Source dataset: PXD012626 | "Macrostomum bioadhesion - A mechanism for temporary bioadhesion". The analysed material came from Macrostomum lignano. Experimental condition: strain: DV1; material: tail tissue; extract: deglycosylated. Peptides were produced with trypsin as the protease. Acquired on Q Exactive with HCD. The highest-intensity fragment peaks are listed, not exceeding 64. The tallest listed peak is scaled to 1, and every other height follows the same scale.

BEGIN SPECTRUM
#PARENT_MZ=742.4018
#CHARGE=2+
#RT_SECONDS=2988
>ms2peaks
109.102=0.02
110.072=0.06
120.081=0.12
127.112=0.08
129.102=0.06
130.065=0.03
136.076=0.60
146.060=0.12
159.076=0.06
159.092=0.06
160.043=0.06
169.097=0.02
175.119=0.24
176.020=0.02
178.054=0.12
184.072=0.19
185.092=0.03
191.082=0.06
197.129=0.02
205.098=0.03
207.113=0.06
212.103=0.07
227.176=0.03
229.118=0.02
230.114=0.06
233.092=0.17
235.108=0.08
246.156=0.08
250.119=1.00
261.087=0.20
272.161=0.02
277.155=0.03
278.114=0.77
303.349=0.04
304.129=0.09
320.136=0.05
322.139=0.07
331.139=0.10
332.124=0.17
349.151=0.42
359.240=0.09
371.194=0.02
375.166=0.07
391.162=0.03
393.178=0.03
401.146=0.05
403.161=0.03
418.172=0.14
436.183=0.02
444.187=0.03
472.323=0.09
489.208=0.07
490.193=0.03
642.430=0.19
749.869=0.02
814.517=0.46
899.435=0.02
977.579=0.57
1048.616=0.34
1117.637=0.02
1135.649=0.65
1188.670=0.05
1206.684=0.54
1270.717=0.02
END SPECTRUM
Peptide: NYASAYATGLLLAR (confident, 99%)
Theoretical neutral mass: 1482.7831 Da
Mass error: +4.0 ppm
Share of listed intensity explained: 82%
Bond coverage: 10 of 13
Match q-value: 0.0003
Peaks accounted for: 250.119 -> a2; 278.114 -> b2; 1135.649 -> y11; 136.076 -> Y immonium; 977.579 -> y9; 1206.684 -> y12; 814.517 -> y8; 349.151 -> b3; 1048.616 -> y10; 175.119 -> y1; 261.087 -> b2-NH3; 642.430 -> y6; 332.124 -> b3-NH3; 418.172 -> b4-H2O; 331.139 -> b3-H2O; 359.240 -> y3; 304.129 -> YAS-H2O internal; 472.323 -> y4; 246.156 -> y2; 235.108 -> YA internal; 489.208 -> b5-H2O; 212.103 -> ASA-H2O internal; 322.139 -> YAS internal; 207.113 -> YA-CO internal; 230.114 -> ASA internal; 159.076 -> AS internal; 1188.670 -> y12-H2O; 227.176 -> LL internal; 490.193 -> b5-NH3; 393.178 -> YASA internal; 1117.637 -> y11-H2O; 272.161 -> TGL internal; 436.183 -> b4